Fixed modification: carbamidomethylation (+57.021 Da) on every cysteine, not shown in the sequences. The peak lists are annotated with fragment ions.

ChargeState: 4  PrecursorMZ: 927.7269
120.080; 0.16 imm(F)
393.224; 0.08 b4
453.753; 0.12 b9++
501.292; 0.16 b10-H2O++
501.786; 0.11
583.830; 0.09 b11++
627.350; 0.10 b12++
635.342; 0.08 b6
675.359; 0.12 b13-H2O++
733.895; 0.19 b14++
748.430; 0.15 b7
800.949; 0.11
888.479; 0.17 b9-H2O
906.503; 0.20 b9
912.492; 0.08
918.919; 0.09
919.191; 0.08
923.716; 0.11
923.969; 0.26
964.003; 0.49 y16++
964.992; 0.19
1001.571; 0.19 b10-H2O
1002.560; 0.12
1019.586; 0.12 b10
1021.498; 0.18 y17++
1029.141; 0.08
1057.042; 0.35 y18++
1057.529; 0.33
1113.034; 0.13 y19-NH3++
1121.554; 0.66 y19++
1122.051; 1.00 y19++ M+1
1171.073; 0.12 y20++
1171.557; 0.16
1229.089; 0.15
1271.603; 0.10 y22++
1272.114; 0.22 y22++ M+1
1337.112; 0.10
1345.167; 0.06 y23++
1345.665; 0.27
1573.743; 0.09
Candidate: AHALLEIGTIFSNVEADPDDPNRIFENLILENK - 90%
Mods: none; Precursor mass error: -1.6 ppm; Explained intensity: 69%; Precursor neutral mass: 3706.878 Da; Order not fixed by the main ion series: A1-L4, L5-E6, G8-T9, P18-K33

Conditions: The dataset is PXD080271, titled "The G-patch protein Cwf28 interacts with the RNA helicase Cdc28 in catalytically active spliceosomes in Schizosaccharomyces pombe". The biological material was derived from Schizosaccharomyces pombe. enzyme=trypsin. Instrument: LTQ Orbitrap Elite (fragmentation by HCD).